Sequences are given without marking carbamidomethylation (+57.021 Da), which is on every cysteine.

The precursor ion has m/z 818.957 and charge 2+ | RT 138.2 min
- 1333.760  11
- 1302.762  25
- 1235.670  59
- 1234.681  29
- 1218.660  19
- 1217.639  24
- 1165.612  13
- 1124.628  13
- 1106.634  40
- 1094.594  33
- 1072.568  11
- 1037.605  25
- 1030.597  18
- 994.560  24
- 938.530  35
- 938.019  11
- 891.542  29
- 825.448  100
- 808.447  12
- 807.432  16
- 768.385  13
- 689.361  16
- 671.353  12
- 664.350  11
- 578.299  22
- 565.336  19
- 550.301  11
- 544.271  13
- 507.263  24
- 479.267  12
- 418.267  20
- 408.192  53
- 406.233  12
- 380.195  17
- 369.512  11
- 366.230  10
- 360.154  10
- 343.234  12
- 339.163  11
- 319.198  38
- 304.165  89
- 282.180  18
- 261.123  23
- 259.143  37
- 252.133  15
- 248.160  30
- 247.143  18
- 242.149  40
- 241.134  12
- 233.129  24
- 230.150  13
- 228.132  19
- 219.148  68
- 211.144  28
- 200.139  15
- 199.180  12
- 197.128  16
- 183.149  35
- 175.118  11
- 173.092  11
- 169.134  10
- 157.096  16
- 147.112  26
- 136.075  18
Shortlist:
#1 GVFVQS[Dehydrated]VLPYFVATK - fairly high, 90%
PTMs: dehydration on S6
Theoretical neutral mass: 1635.9025 Da
Backbone bonds with an ion: 12 of 14
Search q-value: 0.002
Observed mass: 1635.899 Da
Annotation: y1 147.112; y2 248.160; y3 319.198; y4 418.267; y5 565.336; y7 825.448; y8 938.530; y9 1037.605; y10 1106.634; y11 1234.681; y12 1333.760; b2 157.096; b3 304.165; b10 1072.568; y2-H2O 230.150; y7-H2O 807.432; y11-NH3 1217.639; internal S[Dehydrated]VL 282.180; internal PYF 408.192; internal PYFV 507.263; internal PYFVA 578.299; immonium Y 136.075

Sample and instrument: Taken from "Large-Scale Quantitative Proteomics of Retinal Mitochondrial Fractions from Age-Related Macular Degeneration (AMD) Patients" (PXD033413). This sample is of Homo sapiens origin. Experimental condition: material: retinal pigment epithelium, organelle-enriched fraction; clinical group: early AMD (Minnesota Grading System stage 2). Proteins were digested with trypsin. Acquisition instrument: Orbitrap Fusion Lumos.